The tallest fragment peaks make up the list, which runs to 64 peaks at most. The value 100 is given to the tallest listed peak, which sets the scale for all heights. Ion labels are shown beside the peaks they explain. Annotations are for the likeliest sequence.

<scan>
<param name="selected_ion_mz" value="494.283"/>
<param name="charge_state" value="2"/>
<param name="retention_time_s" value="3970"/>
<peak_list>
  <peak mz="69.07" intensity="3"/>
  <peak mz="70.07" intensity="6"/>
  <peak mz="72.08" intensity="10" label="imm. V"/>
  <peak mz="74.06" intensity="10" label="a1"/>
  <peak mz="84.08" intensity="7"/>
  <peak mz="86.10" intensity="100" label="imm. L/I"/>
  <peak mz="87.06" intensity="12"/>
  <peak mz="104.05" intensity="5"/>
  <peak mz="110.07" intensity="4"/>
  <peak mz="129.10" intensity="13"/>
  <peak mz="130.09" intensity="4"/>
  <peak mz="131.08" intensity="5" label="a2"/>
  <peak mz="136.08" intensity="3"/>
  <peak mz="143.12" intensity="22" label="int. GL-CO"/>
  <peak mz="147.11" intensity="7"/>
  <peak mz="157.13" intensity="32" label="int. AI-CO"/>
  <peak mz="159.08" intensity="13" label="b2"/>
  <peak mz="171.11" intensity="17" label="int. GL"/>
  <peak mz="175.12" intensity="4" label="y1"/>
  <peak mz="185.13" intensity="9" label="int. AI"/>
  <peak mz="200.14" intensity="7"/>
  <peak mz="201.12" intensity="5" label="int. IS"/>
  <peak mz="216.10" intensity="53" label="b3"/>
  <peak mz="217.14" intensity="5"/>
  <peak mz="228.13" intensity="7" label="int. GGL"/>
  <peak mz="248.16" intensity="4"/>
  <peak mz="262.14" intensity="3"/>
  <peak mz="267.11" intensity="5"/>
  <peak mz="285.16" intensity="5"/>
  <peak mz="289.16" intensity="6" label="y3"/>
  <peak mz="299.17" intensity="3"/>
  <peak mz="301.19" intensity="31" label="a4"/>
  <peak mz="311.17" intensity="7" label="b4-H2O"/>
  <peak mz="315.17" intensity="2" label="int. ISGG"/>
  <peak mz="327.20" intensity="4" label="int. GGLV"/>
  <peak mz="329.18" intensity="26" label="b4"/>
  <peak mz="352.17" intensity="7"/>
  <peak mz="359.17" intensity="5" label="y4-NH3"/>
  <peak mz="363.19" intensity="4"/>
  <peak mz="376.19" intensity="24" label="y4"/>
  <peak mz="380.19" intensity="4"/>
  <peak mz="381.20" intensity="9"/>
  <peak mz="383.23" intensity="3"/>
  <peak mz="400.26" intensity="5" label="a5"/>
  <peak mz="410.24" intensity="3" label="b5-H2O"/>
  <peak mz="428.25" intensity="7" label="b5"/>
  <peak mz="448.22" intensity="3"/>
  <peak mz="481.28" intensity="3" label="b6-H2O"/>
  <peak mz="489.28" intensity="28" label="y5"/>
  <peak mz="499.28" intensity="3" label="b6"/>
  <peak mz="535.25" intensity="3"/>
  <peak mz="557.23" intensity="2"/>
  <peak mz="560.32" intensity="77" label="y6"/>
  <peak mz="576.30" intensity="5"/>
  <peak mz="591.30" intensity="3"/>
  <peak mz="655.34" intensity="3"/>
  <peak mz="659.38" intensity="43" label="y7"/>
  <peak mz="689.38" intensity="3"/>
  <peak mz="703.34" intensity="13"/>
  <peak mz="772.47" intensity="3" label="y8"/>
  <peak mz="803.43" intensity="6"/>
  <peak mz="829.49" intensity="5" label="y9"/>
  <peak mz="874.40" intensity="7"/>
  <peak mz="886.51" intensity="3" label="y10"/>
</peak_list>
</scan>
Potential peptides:
  TGGLVAISGGR	0.99
Molecular formula: C41H74N14O14; Theoretical neutral mass: 986.5509 Da; Backbone bonds with an ion: 9 of 10; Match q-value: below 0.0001; Neutral mass: 986.551 Da; Order not fixed by the main ion series: none

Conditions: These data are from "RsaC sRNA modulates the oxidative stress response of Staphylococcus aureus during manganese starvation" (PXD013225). Species of origin: Staphylococcus aureus. Proteolysis was carried out with trypsin.